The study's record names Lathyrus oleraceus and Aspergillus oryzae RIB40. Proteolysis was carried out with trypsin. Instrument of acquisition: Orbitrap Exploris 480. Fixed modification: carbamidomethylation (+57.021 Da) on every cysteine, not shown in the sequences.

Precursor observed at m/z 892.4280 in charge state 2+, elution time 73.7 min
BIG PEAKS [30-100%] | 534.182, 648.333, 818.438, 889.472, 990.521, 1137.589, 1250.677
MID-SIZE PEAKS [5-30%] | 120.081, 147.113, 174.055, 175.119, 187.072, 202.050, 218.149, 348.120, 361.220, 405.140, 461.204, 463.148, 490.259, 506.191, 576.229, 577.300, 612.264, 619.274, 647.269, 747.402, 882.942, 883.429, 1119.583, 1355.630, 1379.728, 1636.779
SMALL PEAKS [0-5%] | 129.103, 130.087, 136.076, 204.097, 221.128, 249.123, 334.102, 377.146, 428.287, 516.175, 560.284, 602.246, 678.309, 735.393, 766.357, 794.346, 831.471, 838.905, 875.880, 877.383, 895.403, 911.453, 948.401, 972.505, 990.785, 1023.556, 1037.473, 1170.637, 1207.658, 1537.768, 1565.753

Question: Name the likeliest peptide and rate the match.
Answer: ADW[Dioxidation]ELFTAAVASESVR (probable, 90%)

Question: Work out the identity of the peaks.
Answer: 120.081 = imm. F | 175.119 = y1 | 187.072 = b2 | 221.128 = internal FT-28 | 249.123 = internal FT | 334.102 = internal DW[Dioxidation] | 348.120 = internal W[Dioxidation]E | 361.220 = y3 | 377.146 = a3 | 405.140 = b3 | 461.204 = internal W[Dioxidation]EL | 463.148 = internal DW[Dioxidation]E | 490.259 = y4 | 506.191 = a4 | 516.175 = b4-18 | 534.182 = b4 | 576.229 = internal DW[Dioxidation]EL | 577.300 = y5 | 619.274 = a5 | 647.269 = b5 | 648.333 = y6 | 747.402 = y7 | 794.346 = b6 | 818.438 = y8 | 877.383 = b7-18 | 883.429 = parent-18^2 | 889.472 = y9 | 948.401 = b8-18 | 972.505 = y10-18 | 990.521 = y10 | 1037.473 = b9 | 1119.583 = y11-18 | 1137.589 = y11 | 1250.677 = y12 | 1379.728 = y13

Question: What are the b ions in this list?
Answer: b2, b3, b4, b5, b6 and b9.